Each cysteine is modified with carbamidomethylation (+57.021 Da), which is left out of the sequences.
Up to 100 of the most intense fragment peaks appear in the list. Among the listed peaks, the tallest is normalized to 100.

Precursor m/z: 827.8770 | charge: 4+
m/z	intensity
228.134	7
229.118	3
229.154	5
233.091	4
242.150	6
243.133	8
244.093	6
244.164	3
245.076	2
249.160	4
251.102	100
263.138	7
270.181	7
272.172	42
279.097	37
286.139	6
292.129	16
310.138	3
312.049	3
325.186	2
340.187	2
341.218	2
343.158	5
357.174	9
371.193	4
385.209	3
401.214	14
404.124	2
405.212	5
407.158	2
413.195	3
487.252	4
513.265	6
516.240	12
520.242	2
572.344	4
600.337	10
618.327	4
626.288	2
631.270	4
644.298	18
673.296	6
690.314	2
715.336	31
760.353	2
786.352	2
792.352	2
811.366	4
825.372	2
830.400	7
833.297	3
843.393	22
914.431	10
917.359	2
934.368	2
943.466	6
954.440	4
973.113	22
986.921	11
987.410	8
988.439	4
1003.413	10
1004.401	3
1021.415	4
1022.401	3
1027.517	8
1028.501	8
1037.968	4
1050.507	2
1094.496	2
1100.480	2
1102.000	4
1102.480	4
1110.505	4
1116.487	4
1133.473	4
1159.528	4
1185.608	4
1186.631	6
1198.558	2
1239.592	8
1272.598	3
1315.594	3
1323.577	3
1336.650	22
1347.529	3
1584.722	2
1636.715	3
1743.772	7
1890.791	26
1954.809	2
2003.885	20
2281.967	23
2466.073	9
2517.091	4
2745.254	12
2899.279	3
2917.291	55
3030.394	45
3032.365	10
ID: DYLGDFIEHYAQLGPSQPPDLAQAQDEPR, carrying a potassium ion in place of a proton (+37.956 Da) at an undetermined site, 0.40
Fragment annotation: internal-DL = 229.118; internal-QL = 242.150; internal-QD = 244.093; internal-DE = 245.076; a2 = 251.102; y2 = 272.172; b2 = 279.097; internal-LGD = 286.139; internal-PPD = 310.138; y3 = 401.214; y7-H2O²⁺ = 413.195; y4 = 516.240; y5-H2O = 626.288; y5 = 644.298; y6 = 715.336; y7 = 843.393; y8 = 914.431; y26³⁺ = 973.113; b17²⁺ = 986.921; y9 = 1027.517; y11 = 1239.592; y12 = 1336.650; b20 = 2281.967; b22 = 2466.073; y24 = 2745.254; y26-H2O = 2899.279; y26 = 2917.291; y27 = 3030.394

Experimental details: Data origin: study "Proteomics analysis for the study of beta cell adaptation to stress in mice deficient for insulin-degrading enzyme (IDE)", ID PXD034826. The biological material was derived from Mus musculus. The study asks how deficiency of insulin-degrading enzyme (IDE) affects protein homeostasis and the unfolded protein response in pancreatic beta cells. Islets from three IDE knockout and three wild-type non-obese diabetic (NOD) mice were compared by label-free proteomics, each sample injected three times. Sample details: strain: NOD; material: pancreatic islets. The protease here was trypsin. The instrument used was timsTOF. Processing: isotope clusters collapsed and converted to charge 1; other peaks left as measured.